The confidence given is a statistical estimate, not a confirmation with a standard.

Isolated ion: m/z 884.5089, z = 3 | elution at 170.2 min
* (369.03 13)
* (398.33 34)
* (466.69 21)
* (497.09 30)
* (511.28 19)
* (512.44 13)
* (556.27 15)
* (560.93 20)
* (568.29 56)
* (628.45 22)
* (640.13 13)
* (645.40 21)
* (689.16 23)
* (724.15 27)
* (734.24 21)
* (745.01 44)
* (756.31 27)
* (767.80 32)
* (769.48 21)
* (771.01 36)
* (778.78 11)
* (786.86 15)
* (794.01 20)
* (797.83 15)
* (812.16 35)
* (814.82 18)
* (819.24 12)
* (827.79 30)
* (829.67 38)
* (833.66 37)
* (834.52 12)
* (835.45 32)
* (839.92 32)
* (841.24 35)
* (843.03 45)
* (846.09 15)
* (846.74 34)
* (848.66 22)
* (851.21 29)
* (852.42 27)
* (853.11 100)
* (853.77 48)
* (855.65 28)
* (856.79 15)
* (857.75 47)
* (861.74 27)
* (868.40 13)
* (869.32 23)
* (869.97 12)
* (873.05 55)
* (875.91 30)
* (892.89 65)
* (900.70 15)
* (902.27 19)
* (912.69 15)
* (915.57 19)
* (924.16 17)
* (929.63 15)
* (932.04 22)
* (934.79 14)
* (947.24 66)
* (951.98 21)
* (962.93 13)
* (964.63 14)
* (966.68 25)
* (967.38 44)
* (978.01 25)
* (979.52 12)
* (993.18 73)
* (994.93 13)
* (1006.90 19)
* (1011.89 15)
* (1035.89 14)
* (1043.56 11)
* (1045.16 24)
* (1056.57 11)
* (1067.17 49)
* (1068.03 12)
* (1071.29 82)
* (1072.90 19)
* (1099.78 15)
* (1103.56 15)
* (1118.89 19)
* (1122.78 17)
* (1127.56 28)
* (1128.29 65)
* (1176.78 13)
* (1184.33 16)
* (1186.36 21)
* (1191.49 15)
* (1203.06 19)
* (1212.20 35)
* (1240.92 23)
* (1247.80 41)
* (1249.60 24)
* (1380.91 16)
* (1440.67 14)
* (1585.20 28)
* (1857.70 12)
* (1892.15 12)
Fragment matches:
645.40 y3 +IK[+229.1629]R
466.69 y6^2 +TAD
1176.78 y8 +DE
900.70 y14^2
964.63 y16^2 +AG
993.18 y17^2 +G
1071.29 y19^2 +GV
1127.56 y20^2 +I
398.33 b2 +[+229.1629]-PA
511.28 b3 +I
568.29 b4 +G
966.68 b9
1892.15 b18
628.45 y3-NH3
915.57 y6-NH3
1043.56 y7-H2O
786.86 b15-H2O^2
994.93 b19-H2O^2
Assignment: [+229.1629]-PAIGVGAGNTPVVIDETADIK[+229.1629]R, 99%
Modifications: a TMT 6/10/11-plex tag on the N-terminus and a TMT 6/10/11-plex tag on K21
Matched intensity: 19%
Cleavages seen: 11 of 21
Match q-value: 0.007

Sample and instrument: Cleavage enzyme: trypsin. The mass spectrometer used was Orbitrap Fusion Lumos, with CID as the fragmentation method. MS2 resolution: low (0.5 m/z tolerance).